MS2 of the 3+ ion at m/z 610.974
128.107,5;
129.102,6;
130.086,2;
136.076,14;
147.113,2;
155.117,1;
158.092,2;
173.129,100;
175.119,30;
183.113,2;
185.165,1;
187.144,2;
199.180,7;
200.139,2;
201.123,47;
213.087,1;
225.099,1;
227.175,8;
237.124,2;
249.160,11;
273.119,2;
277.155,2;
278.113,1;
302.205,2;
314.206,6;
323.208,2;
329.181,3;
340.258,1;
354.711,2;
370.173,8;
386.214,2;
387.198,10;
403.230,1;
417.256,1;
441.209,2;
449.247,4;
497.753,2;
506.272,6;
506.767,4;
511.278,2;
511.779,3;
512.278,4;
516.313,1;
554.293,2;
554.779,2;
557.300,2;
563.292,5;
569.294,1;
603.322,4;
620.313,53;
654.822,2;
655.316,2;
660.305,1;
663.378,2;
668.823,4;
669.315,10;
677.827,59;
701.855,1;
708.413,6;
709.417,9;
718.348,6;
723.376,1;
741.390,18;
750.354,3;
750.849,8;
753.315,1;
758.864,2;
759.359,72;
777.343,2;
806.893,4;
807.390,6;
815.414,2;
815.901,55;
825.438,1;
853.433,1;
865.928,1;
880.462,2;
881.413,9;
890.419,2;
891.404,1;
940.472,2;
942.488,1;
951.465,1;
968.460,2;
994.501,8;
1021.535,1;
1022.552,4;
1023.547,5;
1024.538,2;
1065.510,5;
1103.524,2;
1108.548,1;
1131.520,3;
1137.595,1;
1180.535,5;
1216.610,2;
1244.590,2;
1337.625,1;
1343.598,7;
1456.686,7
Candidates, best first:
1) TVIYN(deam)NNNRPSGIPDR (0.98)
Elemental formula: C77H123N25O27
Calculated mass: 1829.9020 Da
Matched intensity: 76%
Protein match: Ig-like domain-containing protein (A0A452TR36)
Position in protein: 47-62
Residues the ladder does not order: T1-V2, P10-S11, G12-I13, P14-D15
Assigned peaks: a2+ (173.129); y13++ (759.359); y12++ (677.827); y14++ (815.901); y11++ (620.313); b2+ (201.123); y1+ (175.119); y7+ (741.390); immonium Y (136.076); IY-CO internal (249.160); y12-NH3++ (669.315); y3+ (387.198); y3-NH3+ (370.173); y13-NH3++ (750.849); y9-NH3+ (994.501); y14-NH3++ (807.390); b3+ (314.206); y9++ (506.272); y10++ (563.292); y12-H2O++ (668.823); y14-H2O++ (806.893); y8++ (449.247); y13-H2O++ (750.354); IY internal (277.155); b2-H2O+ (183.113); y9-NH3++ (497.753); y10-NH3++ (554.779); y5+ (557.300); y1-NH3+ (158.092); y8-NH3+ (880.462); y2-NH3+ (273.119); y12-NH3+ (1337.625); y7-H2O+ (723.376); y10-NH3+ (1108.548); PD internal (213.087)

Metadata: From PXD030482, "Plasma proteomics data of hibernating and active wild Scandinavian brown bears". Organism of origin: Ursus arctos arctos. Recorded for this sample: material: blood plasma (EDTA); extract: 50K MWCO filter permeate. Digest: trypsin. Instrument: Q Exactive HF (fragmentation by HCD).